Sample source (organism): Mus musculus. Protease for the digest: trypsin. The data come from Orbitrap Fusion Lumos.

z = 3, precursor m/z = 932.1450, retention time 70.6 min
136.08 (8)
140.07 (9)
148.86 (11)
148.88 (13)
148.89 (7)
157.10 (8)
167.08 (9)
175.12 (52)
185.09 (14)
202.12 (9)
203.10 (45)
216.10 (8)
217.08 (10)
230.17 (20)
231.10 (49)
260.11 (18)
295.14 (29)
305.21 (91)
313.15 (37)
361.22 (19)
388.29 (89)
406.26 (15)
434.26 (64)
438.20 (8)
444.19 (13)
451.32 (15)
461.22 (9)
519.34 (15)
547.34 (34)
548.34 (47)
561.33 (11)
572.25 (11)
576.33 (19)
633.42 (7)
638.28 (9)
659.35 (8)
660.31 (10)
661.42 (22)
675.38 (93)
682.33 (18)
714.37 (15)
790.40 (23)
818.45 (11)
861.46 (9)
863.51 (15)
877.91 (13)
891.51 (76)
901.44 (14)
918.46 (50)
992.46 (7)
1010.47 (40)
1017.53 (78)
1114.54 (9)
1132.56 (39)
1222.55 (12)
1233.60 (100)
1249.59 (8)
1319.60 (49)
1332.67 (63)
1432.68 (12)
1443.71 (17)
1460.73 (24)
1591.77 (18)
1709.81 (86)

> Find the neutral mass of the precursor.
A neutral mass of 2793.413 Da follows from (m/z − 1.00728) × 3.

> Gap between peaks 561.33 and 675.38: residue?
The residue matching the gap of 114.05 is asparagine (N), residue mass 114.04.

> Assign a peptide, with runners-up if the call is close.
TEIDK(+304.21)PSQMQVTDVQDNSISVR (almost certain)

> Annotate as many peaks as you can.
1233.60 y11; 675.38 y6; 305.21 whole tag; 1017.53 y9; 891.51 b5; 1332.67 y12; 175.12 y1; 918.46 y8; 231.10 b2; 548.34 internal-DK(+304.21); 203.10 a2; 1132.56 y10; 313.15 internal-PSQ; 295.14 internal-PSQ-H2O; 1460.73 y13; 790.40 y7; 661.42 internal-IDK(+304.21); 361.22 y3; 1591.77 y14; 260.11 internal-QM; 1443.71 y13-NH3; 863.51 a5; 901.44 y8-NH3; 185.09 internal-PS; 444.19 internal-PSQM; 572.25 internal-PSQMQ; 561.33 y5; 217.08 internal-TD; 167.08 internal-PS-H2O; 157.10 internal-PS-CO; 216.10 internal-SQ

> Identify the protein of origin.
Fibronectin (Fn1, P11276), residues 1630 to 1651.